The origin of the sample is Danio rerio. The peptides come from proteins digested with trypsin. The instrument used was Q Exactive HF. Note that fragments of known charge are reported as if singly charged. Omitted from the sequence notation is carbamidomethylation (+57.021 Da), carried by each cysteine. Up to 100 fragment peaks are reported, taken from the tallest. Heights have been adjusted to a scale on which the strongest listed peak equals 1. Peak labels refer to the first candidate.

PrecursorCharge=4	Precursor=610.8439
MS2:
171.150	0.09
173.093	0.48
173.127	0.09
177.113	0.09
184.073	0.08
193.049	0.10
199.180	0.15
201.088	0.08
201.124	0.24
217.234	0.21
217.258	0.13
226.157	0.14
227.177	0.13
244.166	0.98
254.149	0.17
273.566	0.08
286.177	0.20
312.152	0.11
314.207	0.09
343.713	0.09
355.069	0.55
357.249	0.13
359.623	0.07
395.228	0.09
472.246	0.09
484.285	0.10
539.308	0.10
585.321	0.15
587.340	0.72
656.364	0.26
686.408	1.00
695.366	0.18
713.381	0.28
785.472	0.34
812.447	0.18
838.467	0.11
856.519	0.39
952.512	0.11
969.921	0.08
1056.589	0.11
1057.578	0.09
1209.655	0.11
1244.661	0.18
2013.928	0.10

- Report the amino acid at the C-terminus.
  Residue: lysine (K).

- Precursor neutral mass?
  2439.346 Da, the result of (m/z minus 1.00728) times 4.

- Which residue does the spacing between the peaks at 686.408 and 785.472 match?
  A residue mass of 99.068, that of valine (V), matches the observed gap of 99.064.

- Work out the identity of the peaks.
  y6 at 686.408, y2 at 244.166, y5 at 587.340, b2 at 173.093, y8 at 856.519, y7 at 785.472, b8 at 713.381, b7 at 656.364, int. SL at 201.124, b3 at 286.177, y12 at 1244.661, b8-H2O at 695.366, b9 at 812.447, b6 at 585.321, int. LL-CO at 199.180, y2-H2O at 226.157, int. LL at 227.177, y3 at 357.249, b11-H2O at 952.512, y10 at 1056.589, y9-H2O 2+ at 484.285, int. SLL at 314.207, y6 2+ at 343.713, int. SL-CO at 173.127, int. AE at 201.088

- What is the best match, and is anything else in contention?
  1. TALLDAAGVASLLSTAEAVVTEIPK: 99%

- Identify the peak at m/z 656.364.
  m/z 656.364, ion b7, the first 7 residues (TALLDAA), charge 1+.